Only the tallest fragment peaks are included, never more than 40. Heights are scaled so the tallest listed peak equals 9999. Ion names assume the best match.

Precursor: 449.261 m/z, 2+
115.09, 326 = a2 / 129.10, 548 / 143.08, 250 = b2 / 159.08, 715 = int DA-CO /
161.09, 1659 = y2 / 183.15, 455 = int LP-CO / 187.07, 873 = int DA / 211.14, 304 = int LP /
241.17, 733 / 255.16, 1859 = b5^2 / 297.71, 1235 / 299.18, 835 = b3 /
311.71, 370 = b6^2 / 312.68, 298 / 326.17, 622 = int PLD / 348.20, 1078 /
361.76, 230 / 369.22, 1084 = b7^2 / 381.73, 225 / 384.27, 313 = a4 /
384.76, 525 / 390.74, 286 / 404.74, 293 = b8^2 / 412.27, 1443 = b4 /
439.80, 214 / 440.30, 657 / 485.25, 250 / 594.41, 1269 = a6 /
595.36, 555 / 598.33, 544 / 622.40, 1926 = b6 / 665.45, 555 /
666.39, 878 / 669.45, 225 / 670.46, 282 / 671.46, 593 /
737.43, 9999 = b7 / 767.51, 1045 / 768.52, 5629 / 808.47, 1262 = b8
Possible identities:
  AARLPLDAA, probability 0.99
Modifications: none | Chemical formula: C39H68N12O12 | Intensity explained: 61% | Backbone bonds with an ion: 7 of 8 | From protein: Transmembrane glycoprotein NMB (GPNMB, Q14956) | Location: 14-22 | Protein's organism: Homo sapiens | Measured neutral mass: 896.507 Da | Residues the ladder does not order: none

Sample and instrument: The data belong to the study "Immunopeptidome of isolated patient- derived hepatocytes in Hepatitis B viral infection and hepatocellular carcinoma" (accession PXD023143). Taxon: Homo sapiens. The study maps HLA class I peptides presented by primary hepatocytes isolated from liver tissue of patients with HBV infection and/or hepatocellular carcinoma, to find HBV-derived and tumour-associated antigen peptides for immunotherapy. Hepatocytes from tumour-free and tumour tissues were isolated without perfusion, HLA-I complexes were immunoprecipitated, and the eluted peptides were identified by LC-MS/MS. Recorded for this sample: extract: HLA-I bound peptides (immunoprecipitation). No protease was added before measurement. Instrument: Orbitrap Fusion Lumos; fragmentation: HCD.